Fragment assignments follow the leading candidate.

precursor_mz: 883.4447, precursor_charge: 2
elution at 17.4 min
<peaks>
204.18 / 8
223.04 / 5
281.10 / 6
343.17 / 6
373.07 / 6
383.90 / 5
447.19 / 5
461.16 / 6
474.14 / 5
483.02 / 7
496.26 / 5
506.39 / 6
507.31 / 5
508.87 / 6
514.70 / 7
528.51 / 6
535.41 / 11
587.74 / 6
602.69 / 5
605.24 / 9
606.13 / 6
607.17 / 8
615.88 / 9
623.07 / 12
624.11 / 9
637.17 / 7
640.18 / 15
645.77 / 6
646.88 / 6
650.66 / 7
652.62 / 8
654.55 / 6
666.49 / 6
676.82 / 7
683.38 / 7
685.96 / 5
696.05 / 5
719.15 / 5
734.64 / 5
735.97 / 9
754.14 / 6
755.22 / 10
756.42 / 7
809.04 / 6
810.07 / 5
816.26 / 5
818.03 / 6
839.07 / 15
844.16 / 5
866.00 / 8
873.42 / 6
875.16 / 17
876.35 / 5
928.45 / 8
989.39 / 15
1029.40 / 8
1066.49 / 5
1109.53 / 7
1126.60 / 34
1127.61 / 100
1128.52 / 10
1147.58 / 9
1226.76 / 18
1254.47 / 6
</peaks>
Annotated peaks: 343.17 is y3 +PAR, 683.38 is y7, 928.45 is y10 +SSA, 1029.40 is y11 +T, 1126.60 is y12 +P, 640.18 is b7, 1109.53 is y12-NH3, 623.07 is b7-NH3, 719.15 is b8-H2O, 1066.49 is b12-NH3
Peptide candidates:
  GPGNSQVPTSSAPAATPAR [90%]
Modifications: none | Formula: C73H120N24O27 | Calculated monoisotopic mass: 1764.8755 Da | Precursor error: -0.4 ppm | Bond coverage: 5 of 18 | Taxon: Homo sapiens | Measured neutral mass: 1764.875 Da | Stretches of unproven order: G1-V7, S10-A12, P13-T16, P17-R19

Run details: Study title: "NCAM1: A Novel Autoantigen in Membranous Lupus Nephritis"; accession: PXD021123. The sample material stems from Homo sapiens. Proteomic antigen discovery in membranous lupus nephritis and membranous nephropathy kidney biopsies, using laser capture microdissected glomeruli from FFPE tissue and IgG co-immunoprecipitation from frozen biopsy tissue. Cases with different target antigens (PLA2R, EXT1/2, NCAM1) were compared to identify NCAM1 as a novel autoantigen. The proteins underwent trypsin digestion. The measurements were made on Orbitrap Fusion Lumos. Low-resolution MS/MS; allow 0.5 m/z on fragment masses.